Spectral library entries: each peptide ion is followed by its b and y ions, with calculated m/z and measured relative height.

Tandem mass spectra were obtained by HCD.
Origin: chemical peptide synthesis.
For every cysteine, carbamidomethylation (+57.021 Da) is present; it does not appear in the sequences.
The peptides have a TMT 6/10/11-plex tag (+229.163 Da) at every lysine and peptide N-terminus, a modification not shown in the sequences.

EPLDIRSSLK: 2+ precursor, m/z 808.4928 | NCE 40
359.213, 80 "b1"
376.276, 33 "y1"
410.266, 4 "y5++"
456.266, 9 "b2"
466.808, 100 "y6++"
489.360, 10 "y2"
524.322, 3 "y7++"
564.317, 1 "b8++"
569.350, 8 "b3"
576.392, 14 "y3"
629.390, 39 "y9++"
663.424, 30 "y4"
684.377, 70 "b4"
797.461, 5 "b5"
819.525, 4 "y5"
932.609, 92 "y6"
953.562, 4 "b6"
1040.594, 3 "b7"
1047.636, 5 "y7"
1127.626, 3 "b8"
1160.720, 2 "y8"
1257.773, 40 "y9"

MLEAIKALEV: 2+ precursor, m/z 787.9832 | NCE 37
361.211, 92 "b1"
474.295, 41 "b2"
572.862, 87 "b6++"
603.337, 63 "b3"
608.380, 100 "b7++"
664.922, 73 "b8++"
674.374, 79 "b4"
729.444, 72 "b9++"
787.459, 57 "b5"
901.592, 14 "y6"
972.629, 27 "y7"
1101.672, 18 "y8"
1214.756, 24 "y9"
1215.754, 18 "b7"

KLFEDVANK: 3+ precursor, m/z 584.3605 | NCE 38
294.218, 11 "b1++"
350.760, 15 "b2++"
376.276, 16 "y1"
424.294, 11 "b3++"
488.815, 14 "b4++"
490.319, 24 "y2"
546.329, 100 "b5++"
561.356, 29 "y3"
587.428, 6 "b1"
595.863, 15 "b6++"
631.381, 11 "b7++"
660.424, 23 "y4"
688.403, 5 "b8++"
700.512, 2 "b2"
775.451, 10 "y5"
847.581, 1 "b3"
904.494, 7 "y6"
976.623, 1 "b4"
1051.562, 4 "y7"
1091.650, 7 "b5"
1164.646, 2 "y8"
1190.719, 2 "b6"
1261.756, 2 "b7"